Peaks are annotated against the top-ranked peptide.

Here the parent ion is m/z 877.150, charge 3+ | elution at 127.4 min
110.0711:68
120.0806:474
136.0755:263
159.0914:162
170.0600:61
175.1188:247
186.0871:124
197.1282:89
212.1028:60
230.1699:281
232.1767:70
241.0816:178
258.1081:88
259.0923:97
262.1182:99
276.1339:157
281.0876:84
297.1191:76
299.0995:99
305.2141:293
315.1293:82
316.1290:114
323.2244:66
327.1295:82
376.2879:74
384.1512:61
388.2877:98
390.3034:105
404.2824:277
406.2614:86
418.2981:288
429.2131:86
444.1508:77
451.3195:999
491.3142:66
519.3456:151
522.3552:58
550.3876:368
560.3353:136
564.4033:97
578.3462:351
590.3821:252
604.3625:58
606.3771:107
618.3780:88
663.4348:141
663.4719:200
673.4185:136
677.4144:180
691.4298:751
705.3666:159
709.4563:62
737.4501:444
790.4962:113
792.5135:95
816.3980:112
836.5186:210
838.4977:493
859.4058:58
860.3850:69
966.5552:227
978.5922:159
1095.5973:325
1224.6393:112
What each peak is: {"y1": 451.3195, "b4": 691.4298, "b5": 838.4977, "immonium F": 120.0806, "y2": 550.3876, "b3": 578.3462, "b7": 1095.5973, "cleaved tag": 305.2141, "b1": 404.2824, "b6": 966.5552, "y3": 663.4719, "internal-EE-H2O": 241.0816, "immonium W": 159.0914, "y5": 978.5922, "internal-FQ": 276.1339, "a4": 663.4348, "b3-H2O": 560.3353, "b4-H2O": 673.4185, "internal-GQ": 186.0871, "internal-WE": 316.1290, "b8": 1224.6393, "internal-EE": 259.0923, "y4": 792.5135, "internal-QE": 258.1081, "internal-IWE": 429.2131, "internal-EGQ": 315.1293, "internal-EGQ-H2O": 297.1191, "a1": 376.2879, "b2": 491.3142}
Candidate: (tmtpro)-VSSIFQEEEGQIWELVK(tmtpro) (confidence 99%)
PTMs: a TMTpro tag on the N-terminus and a TMTpro tag on K17
Calculated mass: 2628.4296 Da
Intensity explained: 60%
Backbone bonds with an ion: 13 of 16
Source protein: Nestin (Nes, Q6P5H2)
Protein positions: 483-499
Protein's organism: Mus musculus

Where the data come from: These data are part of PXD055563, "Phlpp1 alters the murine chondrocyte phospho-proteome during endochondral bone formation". Taxon: Mus musculus. Recorded for this sample: material: chondrocytes; extract: total protein (unenriched); fraction: 05. The peptides come from proteins digested with trypsin. Instrument | Orbitrap Fusion Lumos.